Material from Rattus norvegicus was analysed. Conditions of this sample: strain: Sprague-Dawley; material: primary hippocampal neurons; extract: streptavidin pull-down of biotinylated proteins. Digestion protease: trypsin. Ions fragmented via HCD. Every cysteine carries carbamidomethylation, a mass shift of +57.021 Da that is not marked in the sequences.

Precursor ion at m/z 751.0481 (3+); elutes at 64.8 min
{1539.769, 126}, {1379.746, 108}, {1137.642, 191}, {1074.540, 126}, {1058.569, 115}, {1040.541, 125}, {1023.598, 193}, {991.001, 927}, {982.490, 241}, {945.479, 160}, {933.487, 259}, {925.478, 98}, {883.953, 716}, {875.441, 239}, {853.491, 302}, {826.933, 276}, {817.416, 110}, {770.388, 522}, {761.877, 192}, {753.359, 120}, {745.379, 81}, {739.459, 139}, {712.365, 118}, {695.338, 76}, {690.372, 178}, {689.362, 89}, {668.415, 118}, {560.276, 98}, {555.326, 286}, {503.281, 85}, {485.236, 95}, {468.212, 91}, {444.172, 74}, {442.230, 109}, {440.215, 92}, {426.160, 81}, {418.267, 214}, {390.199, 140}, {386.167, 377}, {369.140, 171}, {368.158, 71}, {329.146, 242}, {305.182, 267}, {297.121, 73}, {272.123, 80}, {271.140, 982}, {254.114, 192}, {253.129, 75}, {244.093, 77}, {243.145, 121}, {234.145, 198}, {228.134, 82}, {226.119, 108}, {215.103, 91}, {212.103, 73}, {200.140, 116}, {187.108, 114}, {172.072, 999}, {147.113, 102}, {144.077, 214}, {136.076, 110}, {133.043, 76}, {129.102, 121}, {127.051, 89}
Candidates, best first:
#1 NGVDVNICNQNGLNALHLASK (confident)
Chemical formula: C93H155N31O32S | Monoisotopic mass: 2250.1175 Da | Residues the ladder does not order: N1-G2, N9-Q10, G12-L13, N14-A15
Fragment matches: 147.113 -> y1 +K, 234.145 -> y2 +S, 305.182 -> y3 +A, 418.267 -> y4 +L, 555.326 -> y5 +H, 668.415 -> y6 +L, 853.491 -> y8 +NA, 1023.598 -> y10 +GL, 1137.642 -> y11 +N, 1379.746 -> y13 +NQ, 690.372 -> y13^2, 1539.769 -> y14 +C, 770.388 -> y14^2, 826.933 -> y15^2 +I, 883.953 -> y16^2 +N, 933.487 -> y17^2 +V, 991.001 -> y18^2 +D, 1040.541 -> y19^2 +V, 172.072 -> b2 +NG, 271.140 -> b3 +V, 386.167 -> b4 +D, 485.236 -> b5 +V, 712.365 -> b7 +NI, 129.102 -> y1-H2O, 761.877 -> y14-NH3^2, 875.441 -> y16-NH3^2, 982.490 -> y18-NH3^2, 253.129 -> b3-H2O, 254.114 -> b3-NH3, 368.158 -> b4-H2O, 369.140 -> b4-NH3, 468.212 -> b5-NH3, 695.338 -> b7-NH3, 144.077 -> a2, 243.145 -> a3, 745.379 -> p-NH3^3, 187.108 -> int VD-CO, 200.140 -> int NI-CO, 215.103 -> int VD, 228.134 -> int NI, 272.123 -> int GVD, 329.146 -> int DVN, 442.230 -> int DVNI, 133.043 -> Imm-C(cam)
Likely also present: EANELQQWINEK, charge 2, m/z 751.37; its peaks: 390.199 -> y3, 444.172 -> b4, 503.281 -> y4, 689.362 -> y5, 817.416 -> y6, 945.479 -> y7, 1058.569 -> y8